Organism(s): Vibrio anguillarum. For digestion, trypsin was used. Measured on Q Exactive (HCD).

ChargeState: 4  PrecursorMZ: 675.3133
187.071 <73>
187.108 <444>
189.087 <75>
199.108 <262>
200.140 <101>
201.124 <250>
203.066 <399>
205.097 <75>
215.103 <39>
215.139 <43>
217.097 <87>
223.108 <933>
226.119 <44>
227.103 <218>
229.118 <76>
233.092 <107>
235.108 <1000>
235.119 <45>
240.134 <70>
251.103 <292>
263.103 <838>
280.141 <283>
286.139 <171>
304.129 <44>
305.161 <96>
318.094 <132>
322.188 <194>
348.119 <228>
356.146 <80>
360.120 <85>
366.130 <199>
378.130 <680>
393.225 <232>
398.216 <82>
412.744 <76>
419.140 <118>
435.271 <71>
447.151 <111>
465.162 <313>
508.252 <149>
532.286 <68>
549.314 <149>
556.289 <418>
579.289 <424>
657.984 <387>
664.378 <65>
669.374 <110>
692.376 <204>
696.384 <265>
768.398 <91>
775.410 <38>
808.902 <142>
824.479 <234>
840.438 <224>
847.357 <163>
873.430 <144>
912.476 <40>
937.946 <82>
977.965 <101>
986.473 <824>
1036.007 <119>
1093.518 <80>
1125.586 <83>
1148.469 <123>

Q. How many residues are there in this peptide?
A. The peptide is 21 residues long.

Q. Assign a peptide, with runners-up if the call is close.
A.
#1 YSDFDVPEEYRGDWDKFNLFR (0.99)

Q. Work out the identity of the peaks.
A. [(223.108, "a2"), (233.092, "b2-H2O"), (251.103, "b2"), (305.161, "y2-NH3"), (322.188, "y2"), (348.119, "b3-H2O"), (356.146, "int(PEE)"), (366.130, "b3"), (378.130, "int(DFD)"), (412.744, "y6++"), (435.271, "y3"), (465.162, "int(SDFD)"), (532.286, "y4-NH3"), (549.314, "y4"), (657.984, "y15+++"), (696.384, "y5"), (808.902, "y12++"), (824.479, "y6"), (873.430, "y13++"), (937.946, "y14++"), (977.965, "y15-NH3++"), (986.473, "y15++"), (1036.007, "y16++"), (1093.518, "y17++"), (1125.586, "y8")]

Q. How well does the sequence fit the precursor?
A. Calculation gives m/z 675.3107, hence an error of +3.9 ppm.

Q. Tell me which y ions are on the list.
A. y2, y3, y4, y5, y6, y8, y12, y13, y14, y15, y16 and y17.

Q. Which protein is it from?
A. Na(+)-translocating NADH-quinone reductase subunit F (nqrF, Q75R59), residues 178 to 198.

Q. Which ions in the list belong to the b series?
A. b2 and b3.